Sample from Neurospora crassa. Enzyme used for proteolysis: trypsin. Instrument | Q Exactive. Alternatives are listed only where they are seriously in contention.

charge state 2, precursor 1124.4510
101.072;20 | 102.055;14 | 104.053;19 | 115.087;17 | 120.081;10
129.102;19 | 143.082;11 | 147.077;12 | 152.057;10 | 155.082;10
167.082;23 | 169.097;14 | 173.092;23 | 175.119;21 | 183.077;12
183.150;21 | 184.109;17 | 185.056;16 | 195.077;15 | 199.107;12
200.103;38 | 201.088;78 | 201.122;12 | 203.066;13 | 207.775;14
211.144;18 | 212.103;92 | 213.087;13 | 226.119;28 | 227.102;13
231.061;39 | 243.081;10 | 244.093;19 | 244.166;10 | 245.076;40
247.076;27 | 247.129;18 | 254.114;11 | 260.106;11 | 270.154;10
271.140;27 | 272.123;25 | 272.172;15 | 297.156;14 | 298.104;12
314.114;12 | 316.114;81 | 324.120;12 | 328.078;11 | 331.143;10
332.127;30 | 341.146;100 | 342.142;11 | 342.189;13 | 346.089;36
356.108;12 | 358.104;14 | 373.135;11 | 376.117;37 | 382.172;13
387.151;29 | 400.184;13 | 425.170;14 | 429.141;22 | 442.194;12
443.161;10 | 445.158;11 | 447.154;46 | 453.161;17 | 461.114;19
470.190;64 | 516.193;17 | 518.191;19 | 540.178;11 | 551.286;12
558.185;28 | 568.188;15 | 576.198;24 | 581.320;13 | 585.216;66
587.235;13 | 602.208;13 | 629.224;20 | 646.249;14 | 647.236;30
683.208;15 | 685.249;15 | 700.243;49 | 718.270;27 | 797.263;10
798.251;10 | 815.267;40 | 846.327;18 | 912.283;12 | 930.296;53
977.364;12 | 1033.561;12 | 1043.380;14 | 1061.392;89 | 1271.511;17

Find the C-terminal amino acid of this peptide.
Leucine or isoleucine, i.e. L/I.

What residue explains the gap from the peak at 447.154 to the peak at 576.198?
Gap of 129.044 observed, consistent with residue mass 129.043 for glutamate (E).

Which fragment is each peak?
101.072 (imm Q), 102.055 (imm E), 104.053 (imm M), 173.092 (a2), 183.077 (b2-H2O), 201.088 (b2), 247.129 (y2), 254.114 (int(EAA-H2O)), 271.140 (int(AAQ)), 272.123 (int(EAA)), 298.104 (int(DEA-H2O)), 314.114 (b3-H2O), 316.114 (int(DEA)), 331.143 (int(AQM)), 332.127 (b3), 341.146 (int(PNE)), 346.089 (int(DDD)), 358.104 (int(EMD-H2O)), 373.135 (int(NEE)), 376.117 (int(EMD)), 387.151 (int(DEAA)), 400.184 (int(EAAQ)), 429.141 (b4-H2O), 447.154 (b4), 461.114 (int(DDDD)), 470.190 (int(PNEE)), 551.286 (int(PLPNE)), 558.185 (b5-H2O), 576.198 (b5), 585.216 (int(PNEED)), 629.224 (b6-H2O), 647.236 (b6), 700.243 (int(PNEEDD)), 718.270 (b7), 846.327 (b8), 977.364 (b9), 1043.380 (y9-H2O), 1061.392 (y9), 1271.511 (y11)

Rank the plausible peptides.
{"AEMDEAAQMPLPNEEDDDDL": "99%"}